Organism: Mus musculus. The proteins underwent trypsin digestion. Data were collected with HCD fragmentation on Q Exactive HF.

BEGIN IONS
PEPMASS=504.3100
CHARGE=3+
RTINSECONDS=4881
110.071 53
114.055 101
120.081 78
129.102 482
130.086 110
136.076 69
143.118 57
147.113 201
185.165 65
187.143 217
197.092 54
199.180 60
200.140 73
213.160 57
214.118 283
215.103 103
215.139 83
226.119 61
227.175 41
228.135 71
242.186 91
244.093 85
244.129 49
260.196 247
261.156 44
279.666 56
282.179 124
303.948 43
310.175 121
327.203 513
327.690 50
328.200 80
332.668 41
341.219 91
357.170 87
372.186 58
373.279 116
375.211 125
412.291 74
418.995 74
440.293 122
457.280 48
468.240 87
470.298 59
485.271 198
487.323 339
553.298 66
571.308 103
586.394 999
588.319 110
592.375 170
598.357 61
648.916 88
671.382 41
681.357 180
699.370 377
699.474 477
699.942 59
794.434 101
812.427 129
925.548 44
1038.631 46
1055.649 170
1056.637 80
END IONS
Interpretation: (ac)-ATLKDQLIVNLLK
Certainty: near certain, 99%
Chemical formula: C69H123N17O20
Calculated mass: 1509.9130 Da
Precursor error: -3.2 ppm
Share of listed intensity explained: 79%
Bonds covered: 12 of 12
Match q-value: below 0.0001
Protein's organism: Mus musculus
Stretches of unproven order: none
Peak annotations:
114.055,b1
129.102,y1-H2O
130.086,y1-NH3
147.113,y1
185.165,int(IV-CO)
187.143,y3(2+)
197.092,b2-H2O
199.180,int(LI-CO)
200.140,int(NL-CO)
213.160,int(IV)
214.118,int(VN)
215.103,b2
215.139,int(TL)
227.175,int(LI)
228.135,int(NL)
242.186,y2-H2O
244.093,int(DQ)
244.129,int(KD)
260.196,y2
310.175,b3-H2O
327.203,int(IVN)
341.219,int(NLL)
372.186,int(KDQ)
373.279,y3
470.298,y4-NH3
485.271,int(LKDQ)
487.323,y4
553.298,b5-H2O
571.308,b5
586.394,y5
592.375,y10(2+)
648.916,y11(2+)
681.357,b6-H2O
699.370,b6
699.474,y6
794.434,b7-H2O
925.548,b8
1038.631,y9-NH3
1055.649,y9